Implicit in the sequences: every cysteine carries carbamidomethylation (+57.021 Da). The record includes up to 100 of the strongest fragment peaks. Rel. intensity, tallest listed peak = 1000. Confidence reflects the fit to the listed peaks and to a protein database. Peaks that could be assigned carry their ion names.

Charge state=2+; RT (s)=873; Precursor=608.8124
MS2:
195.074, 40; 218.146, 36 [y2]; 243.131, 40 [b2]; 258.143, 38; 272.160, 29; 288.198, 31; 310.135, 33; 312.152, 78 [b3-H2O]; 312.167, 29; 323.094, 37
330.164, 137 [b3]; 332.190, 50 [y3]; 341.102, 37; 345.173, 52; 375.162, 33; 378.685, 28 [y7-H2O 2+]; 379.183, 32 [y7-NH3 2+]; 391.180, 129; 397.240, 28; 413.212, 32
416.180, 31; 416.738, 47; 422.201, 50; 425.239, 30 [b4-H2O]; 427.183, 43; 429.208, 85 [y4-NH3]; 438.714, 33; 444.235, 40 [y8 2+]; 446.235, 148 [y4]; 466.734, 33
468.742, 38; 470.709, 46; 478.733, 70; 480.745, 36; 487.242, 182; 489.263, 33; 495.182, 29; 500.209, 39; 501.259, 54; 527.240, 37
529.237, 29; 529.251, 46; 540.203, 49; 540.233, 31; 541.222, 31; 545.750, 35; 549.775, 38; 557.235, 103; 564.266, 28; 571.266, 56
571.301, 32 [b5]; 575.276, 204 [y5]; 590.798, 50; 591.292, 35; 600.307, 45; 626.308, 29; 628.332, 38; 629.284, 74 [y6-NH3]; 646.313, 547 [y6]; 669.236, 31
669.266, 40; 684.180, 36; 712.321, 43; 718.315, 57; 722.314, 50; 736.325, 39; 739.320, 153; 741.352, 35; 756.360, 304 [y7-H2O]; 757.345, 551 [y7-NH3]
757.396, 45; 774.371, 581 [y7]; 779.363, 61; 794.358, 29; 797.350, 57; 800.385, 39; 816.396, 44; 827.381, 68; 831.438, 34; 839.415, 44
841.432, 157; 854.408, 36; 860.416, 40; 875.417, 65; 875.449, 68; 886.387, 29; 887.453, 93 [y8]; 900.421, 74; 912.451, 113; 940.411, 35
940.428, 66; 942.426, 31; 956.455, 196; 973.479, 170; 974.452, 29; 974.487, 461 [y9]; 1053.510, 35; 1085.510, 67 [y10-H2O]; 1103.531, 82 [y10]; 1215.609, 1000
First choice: LESIQAENNAK (99%)
Formula: C50H85N15O20
Theoretical neutral mass: 1215.6095 Da
Matched intensity: 42%
Backbone bonds with an ion: 9 of 10
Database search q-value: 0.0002
Neutral mass: 1215.610 Da
Order not shown by the fragments: A10-K11

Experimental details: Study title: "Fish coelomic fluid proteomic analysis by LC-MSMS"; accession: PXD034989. Peptides were produced with trypsin as the protease. MS used: timsTOF Pro.